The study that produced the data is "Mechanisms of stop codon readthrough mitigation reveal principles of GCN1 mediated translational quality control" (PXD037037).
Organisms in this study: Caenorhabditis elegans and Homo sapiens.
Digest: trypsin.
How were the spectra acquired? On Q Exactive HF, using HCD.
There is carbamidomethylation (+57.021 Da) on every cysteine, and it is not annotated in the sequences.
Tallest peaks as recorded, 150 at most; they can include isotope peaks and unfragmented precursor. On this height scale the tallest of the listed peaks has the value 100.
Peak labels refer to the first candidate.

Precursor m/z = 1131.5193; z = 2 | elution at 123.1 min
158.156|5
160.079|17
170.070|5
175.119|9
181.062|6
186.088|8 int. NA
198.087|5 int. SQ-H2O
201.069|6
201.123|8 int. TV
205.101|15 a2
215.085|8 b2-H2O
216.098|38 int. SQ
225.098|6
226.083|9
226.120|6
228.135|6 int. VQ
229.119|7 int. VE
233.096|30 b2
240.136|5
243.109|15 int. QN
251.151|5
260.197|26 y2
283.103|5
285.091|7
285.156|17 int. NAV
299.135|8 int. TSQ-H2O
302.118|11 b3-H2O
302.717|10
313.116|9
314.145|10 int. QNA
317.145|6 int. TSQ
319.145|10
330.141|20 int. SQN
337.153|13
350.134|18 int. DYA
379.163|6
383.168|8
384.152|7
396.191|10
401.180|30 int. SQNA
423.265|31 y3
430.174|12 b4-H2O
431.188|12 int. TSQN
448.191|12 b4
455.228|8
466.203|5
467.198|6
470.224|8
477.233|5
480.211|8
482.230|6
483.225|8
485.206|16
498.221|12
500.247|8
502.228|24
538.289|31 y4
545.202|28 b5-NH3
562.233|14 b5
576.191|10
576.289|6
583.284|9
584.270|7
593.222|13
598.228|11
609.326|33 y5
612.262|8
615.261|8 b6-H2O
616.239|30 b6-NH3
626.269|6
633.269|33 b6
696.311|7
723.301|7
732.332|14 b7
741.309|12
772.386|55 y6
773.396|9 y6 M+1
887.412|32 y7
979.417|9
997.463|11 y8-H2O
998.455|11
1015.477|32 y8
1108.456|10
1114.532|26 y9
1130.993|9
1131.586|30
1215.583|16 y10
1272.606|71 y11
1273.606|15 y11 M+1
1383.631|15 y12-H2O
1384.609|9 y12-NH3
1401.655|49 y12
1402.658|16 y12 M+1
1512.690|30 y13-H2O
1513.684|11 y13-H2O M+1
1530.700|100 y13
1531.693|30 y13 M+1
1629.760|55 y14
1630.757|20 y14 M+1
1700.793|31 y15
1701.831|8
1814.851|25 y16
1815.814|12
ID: MTSQNAVEEGTVQDYADYLK [99%]
Modifications: none
Formula: C96H148N24O37S
Theoretical neutral mass: 2261.0158 Da
Intensity explained: 72%
Bond coverage: 16 of 19
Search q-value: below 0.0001
Organism: Caenorhabditis elegans
Neutral mass: 2261.024 Da
Order not shown by the fragments: M1-T2, S3-Q4, L19-K20